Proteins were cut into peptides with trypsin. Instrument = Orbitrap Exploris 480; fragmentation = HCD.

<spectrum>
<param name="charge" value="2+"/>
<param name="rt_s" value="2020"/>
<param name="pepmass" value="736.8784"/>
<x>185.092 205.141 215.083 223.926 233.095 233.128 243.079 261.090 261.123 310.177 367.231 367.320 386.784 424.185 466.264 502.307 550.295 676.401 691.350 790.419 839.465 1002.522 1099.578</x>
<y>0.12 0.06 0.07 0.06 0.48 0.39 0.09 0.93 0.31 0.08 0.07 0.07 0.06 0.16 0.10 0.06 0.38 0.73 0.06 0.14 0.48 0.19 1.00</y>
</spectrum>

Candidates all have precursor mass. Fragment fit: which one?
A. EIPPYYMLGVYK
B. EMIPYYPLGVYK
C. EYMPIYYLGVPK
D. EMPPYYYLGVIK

B; EMIPYYPLGVYK. b and y ions that find a matching peak: 2 for A, 8 for B, 2 for C and 1 for D.

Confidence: 0.99
Ions assigned:
1099.578	y9+
261.090	b2+
676.401	y6+
839.465	y7+
233.095	a2+
233.128	int PY-CO
550.295	y9++
261.123	int PY
1002.522	y8+
424.185	int PYY
466.264	y4+
243.079	b2-H2O+
310.177	y2+
367.231	int PLGV